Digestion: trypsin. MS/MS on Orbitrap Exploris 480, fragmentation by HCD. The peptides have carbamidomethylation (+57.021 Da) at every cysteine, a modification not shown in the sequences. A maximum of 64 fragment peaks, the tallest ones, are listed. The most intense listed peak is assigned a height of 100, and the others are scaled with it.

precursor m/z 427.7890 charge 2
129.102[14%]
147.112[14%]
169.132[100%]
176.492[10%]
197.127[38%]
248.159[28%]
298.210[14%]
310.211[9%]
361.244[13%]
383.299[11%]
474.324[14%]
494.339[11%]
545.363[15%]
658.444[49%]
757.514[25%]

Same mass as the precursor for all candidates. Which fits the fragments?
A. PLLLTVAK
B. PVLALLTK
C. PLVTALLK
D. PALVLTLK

Option: B; peptide: PVLALLTK.

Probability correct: 99%
Annotation:
m/z 147.112: y1
m/z 248.159: y2
m/z 361.244: y3
m/z 474.324: y4
m/z 545.363: y5
m/z 658.444: y6
m/z 757.514: y7
m/z 197.127: b2
m/z 310.211: b3
m/z 129.102: y1-H2O
m/z 169.132: a2
m/z 298.210: internal-LAL